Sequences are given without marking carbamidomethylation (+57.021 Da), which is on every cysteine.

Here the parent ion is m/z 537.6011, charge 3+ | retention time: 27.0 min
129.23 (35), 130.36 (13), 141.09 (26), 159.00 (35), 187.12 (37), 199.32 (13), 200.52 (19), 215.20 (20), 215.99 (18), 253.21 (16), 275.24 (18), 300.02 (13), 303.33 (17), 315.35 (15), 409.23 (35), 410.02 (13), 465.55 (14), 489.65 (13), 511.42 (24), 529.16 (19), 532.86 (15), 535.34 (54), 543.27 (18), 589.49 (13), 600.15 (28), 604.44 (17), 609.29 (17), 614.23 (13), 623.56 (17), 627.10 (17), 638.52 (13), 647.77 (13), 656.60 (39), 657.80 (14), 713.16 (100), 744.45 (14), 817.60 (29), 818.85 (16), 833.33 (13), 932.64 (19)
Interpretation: GEILEHDPMAQDKK
Estimated probability: 0.99
Other contenders: none
Mods: none
Calculated mass: 1609.7770 Da
Mass error: +2.8 ppm
Matched intensity: 49%
Cleavages seen: 8 of 13
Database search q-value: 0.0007
Observed mass: 1609.781 Da
Order not shown by the fragments: G1-E2, P8-M9, A10-D12
Fragment annotation:
129.23 35 y1-H2O
130.36 13 none
141.09 26 none
159.00 35 a2
187.12 37 b2
199.32 13 none
200.52 19 none
215.20 20 none
215.99 18 none
253.21 16 none
275.24 18 y2
300.02 13 none
303.33 17 none
315.35 15 none
409.23 35 y7^2
410.02 13 none
465.55 14 none
489.65 13 none
511.42 24 none
529.16 19 none
532.86 15 none
535.34 54 y9^2
543.27 18 none
589.49 13 y5
600.15 28 y10^2
604.44 17 none
609.29 17 none
614.23 13 none
623.56 17 none
627.10 17 none
638.52 13 none
647.77 13 none
656.60 39 y11^2
657.80 14 none
713.16 100 y12^2
744.45 14 none
817.60 29 y7
818.85 16 none
833.33 13 none
932.64 19 y8

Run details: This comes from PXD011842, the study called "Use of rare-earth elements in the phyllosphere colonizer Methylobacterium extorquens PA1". Organism(s): Methylorubrum extorquens PA1. Recorded for this sample: strain: PA1; material: bacterial cells. Protease for the digest: trypsin. Instrument: Orbitrap Fusion (fragmentation by HCD). Fragment m/z values are accurate only to about 0.5.